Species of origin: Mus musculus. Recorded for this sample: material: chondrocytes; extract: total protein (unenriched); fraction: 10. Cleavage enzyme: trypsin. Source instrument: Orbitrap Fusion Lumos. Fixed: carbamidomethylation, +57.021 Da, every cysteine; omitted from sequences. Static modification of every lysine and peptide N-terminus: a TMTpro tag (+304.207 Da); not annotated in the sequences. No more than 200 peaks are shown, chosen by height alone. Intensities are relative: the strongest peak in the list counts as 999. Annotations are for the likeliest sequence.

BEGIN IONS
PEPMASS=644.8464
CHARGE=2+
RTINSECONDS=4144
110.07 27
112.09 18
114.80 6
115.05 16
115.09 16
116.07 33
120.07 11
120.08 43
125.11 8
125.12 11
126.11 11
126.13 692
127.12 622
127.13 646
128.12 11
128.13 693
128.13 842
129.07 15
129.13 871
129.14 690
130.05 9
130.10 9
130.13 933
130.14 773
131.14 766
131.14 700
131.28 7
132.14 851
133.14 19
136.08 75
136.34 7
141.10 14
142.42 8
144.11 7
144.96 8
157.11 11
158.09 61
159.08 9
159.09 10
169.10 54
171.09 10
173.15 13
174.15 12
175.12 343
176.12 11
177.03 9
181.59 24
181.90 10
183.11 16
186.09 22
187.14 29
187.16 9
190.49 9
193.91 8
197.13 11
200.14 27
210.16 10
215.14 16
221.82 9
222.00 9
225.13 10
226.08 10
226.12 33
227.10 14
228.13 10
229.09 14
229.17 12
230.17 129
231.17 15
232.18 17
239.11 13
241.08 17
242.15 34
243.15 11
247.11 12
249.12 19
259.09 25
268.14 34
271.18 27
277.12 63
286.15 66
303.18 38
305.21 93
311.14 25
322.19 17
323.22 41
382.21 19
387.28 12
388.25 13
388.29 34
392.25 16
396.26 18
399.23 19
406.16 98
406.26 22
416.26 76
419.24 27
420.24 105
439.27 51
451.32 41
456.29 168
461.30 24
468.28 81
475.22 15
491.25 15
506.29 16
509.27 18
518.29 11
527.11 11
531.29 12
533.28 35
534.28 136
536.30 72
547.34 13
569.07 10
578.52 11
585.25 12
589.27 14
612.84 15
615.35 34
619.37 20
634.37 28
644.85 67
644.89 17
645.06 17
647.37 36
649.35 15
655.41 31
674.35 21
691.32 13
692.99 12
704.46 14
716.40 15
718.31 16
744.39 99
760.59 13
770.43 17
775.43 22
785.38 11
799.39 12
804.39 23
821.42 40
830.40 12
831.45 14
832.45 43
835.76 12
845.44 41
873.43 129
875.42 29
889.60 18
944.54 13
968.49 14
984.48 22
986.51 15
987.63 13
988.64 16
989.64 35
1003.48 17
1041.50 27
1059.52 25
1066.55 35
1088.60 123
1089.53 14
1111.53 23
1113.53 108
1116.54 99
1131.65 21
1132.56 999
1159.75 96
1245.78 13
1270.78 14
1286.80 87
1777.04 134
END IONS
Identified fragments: 175.12 y1 +R | 303.18 y2 +Q | 416.26 y3 +I | 674.35 y5 +EE | 821.42 y6 +F | 468.28 b1 +Y | 615.35 b2 +F | 744.39 b3 +E | 873.43 b4 +E | 986.51 b5 +I | 157.11 y1-H2O | 158.09 y1-NH3 | 286.15 y2-NH3 | 399.23 y3-NH3 | 804.39 y6-NH3 | 716.40 a3 | 845.44 a4 | 644.85 parent(2+) | 406.16 int. FEE | 112.09 imm(R-NH3) | 120.08 imm(F) | 136.08 imm(Y) | 305.21 tag ion | 126.13 tag reporter | 127.12 tag reporter | 127.13 tag reporter | 128.13 tag reporter | 128.13 tag reporter | 129.13 tag reporter | 129.14 tag reporter | 130.13 tag reporter | 130.14 tag reporter | 131.14 tag reporter | 131.14 tag reporter | 132.14 tag reporter | 133.14 tag reporter | 176.12 y1+i
Peptide matches: {"YFEEIQR": 0.99}
Calculated monoisotopic mass: 1287.6784 Da | Precursor mass error: -0.1 ppm | Share of listed intensity explained: 70% | Bond coverage: 6 of 6 | Species: Mus musculus | Observed mass: 1287.678 Da